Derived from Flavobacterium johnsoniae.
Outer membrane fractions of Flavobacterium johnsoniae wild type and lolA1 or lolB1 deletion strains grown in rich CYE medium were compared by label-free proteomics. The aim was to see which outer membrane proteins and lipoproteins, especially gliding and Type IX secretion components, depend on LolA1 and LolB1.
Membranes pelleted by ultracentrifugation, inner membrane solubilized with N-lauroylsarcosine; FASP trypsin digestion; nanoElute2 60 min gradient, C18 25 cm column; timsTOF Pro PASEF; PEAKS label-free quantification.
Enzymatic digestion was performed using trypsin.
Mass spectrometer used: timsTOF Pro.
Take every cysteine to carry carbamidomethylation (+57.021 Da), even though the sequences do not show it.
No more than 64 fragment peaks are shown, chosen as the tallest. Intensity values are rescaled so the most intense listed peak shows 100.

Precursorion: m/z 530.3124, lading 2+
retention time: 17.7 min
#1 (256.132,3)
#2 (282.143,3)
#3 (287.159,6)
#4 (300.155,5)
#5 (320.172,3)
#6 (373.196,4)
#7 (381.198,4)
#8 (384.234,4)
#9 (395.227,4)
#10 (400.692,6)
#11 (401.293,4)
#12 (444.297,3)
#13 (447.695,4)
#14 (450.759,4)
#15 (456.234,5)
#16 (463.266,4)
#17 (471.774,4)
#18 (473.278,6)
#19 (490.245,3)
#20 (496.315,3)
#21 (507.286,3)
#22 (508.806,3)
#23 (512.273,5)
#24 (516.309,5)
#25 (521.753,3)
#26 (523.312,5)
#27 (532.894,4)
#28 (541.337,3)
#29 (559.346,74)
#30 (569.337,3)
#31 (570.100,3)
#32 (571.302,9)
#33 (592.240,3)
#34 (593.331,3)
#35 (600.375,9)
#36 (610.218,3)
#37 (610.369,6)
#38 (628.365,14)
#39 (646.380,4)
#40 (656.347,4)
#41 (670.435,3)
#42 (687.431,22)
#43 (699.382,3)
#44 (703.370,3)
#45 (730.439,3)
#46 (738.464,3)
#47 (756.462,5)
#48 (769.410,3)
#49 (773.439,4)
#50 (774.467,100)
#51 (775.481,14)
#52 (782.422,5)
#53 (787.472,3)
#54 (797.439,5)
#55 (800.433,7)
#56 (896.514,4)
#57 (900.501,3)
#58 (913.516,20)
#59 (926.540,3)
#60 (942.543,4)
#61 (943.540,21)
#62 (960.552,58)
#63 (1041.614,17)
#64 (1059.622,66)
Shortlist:
1. VWSKPTTIK, probability 99%
Modified residues: none; Cleavages seen: 6 of 8; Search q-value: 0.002; Specificity: one end was not made by the enzyme; Residues the ladder does not order: S3-K4, P5-T6
Peak annotations: 282.143 = PTT-H2O internal, 300.155 = PTT internal, 471.774 = y8-H2O^2, 541.337 = y5-H2O, 559.346 = y5, 699.382 = b6, 756.462 = y7-H2O, 774.467 = y7, 782.422 = b7-H2O, 800.433 = b7, 913.516 = b8, 942.543 = y8-H2O, 960.552 = y8, 1059.622 = precursor